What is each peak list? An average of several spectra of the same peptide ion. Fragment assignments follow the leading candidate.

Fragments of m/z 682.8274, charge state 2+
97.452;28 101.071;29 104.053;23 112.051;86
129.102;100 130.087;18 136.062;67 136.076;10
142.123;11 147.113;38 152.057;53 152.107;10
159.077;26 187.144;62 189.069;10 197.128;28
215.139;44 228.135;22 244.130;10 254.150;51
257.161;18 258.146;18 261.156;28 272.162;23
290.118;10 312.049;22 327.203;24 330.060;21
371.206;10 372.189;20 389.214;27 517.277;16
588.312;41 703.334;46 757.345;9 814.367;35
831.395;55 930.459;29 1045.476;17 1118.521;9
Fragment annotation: 101.071 -> immonium Q, 104.053 -> immonium M, 129.102 -> y1-H2O, 130.087 -> y1-NH3, 147.113 -> y1, 159.077 -> internal TG, 187.144 -> a2, 197.128 -> b2-H2O, 215.139 -> b2, 228.135 -> internal VQ, 244.130 -> y2-NH3, 254.150 -> b3-H2O, 261.156 -> y2, 272.162 -> b3, 371.206 -> y3-H2O, 372.189 -> y3-NH3, 389.214 -> y3, 517.277 -> y4, 588.312 -> y5, 703.334 -> y6, 814.367 -> y7-NH3, 831.395 -> y7, 930.459 -> y8
Top candidate: LTGM(+31.99)VQDAQQNK, probability 0.99
Mods: dioxidation on M4
Elemental formula: C54H93N17O22S
Explained intensity: 65%
Cleavages seen: 10 of 11
Organism: Escherichia coli
Order not fixed by the main ion series: L1-T2

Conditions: In terms of species, the sample is from Escherichia coli. The technique used to fragment the peptides was HCD.